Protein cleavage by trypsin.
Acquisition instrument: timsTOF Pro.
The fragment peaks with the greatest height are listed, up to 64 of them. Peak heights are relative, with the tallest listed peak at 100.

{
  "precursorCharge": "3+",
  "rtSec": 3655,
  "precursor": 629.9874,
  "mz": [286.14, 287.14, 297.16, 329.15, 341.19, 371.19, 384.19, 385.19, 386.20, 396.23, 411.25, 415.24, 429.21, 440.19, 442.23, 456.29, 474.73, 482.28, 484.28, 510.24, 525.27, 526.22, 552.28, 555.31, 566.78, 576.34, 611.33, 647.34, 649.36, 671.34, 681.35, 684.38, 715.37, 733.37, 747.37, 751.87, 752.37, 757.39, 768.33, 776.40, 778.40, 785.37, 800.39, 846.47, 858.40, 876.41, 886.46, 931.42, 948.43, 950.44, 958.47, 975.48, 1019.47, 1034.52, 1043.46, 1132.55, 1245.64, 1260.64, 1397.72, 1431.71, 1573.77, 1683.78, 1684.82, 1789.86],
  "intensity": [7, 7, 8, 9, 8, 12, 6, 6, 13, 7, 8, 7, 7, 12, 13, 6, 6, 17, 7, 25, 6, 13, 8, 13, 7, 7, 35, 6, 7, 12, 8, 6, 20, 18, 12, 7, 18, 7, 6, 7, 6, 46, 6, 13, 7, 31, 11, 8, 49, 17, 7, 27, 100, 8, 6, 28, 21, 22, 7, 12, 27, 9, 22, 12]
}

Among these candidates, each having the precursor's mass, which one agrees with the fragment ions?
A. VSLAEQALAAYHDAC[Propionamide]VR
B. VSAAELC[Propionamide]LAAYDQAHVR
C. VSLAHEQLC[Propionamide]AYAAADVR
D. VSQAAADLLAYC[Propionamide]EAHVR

Answer: D, VSQAAADLLAYC[Propionamide]EAHVR. Number of matched b and y ions: 1 for A, 2 for B, 0 for C and 15 for D.

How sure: high, 99%
Identified fragments: {"297.16": "b3-H2O", "329.15": "AAAD internal", "371.19": "AADL internal", "384.19": "y6-H2O(2+)", "386.20": "b4", "411.25": "y3", "474.73": "y7(2+)", "482.28": "y4", "510.24": "y8(2+)", "566.78": "y9(2+)", "611.33": "y5", "751.87": "y13(2+)", "768.33": "y6-NH3", "778.40": "y14-H2O(2+)", "785.37": "y6", "931.42": "y7-NH3", "948.43": "y7", "1019.47": "y8", "1132.55": "y9", "1245.64": "y10", "1431.71": "y12", "1573.77": "y14", "1684.82": "y15-NH3"}